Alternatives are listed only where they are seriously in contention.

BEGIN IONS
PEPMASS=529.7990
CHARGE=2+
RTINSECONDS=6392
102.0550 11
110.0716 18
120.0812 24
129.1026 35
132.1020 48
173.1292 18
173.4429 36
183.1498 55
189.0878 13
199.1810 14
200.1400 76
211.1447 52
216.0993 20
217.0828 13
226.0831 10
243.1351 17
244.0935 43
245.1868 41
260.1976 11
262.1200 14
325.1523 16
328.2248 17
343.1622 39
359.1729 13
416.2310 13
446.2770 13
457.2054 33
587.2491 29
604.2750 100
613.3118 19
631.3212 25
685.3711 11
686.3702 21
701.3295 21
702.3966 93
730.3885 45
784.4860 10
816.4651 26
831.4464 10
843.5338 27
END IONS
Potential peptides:
1. NEVNFPLLL, near certain
Molecular formula: C50H79N11O14 | Calculated monoisotopic mass: 1057.5808 Da | Error: +2.5 ppm | Matched intensity: 39% | Backbone bonds with an ion: 7 of 8 | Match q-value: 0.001 | Protein match: Alpha-N-acetylgalactosaminide alpha-2,6-sialyltransferase 3 (ST6GALNAC3, Q8NDV1) | Precursor neutral mass: 1057.583 Da | Order not shown by the fragments: N1-E2
What each peak is: Imm-E (102.0550), Imm-F (120.0812), y(1) (132.1020), a(2) (216.0993), b(2)-H2O (226.0831), b(2) (244.0935), y(2) (245.1868), b(3)-H2O (325.1523), b(3) (343.1622), NFP internal (359.1729), b(4) (457.2054), b(5)-NH3 (587.2491), b(5) (604.2750), b(6) (701.3295)

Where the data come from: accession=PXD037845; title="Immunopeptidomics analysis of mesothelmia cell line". Sample species: Homo sapiens. Peptides analyzed as is, no protease digest. Run on Orbitrap Fusion.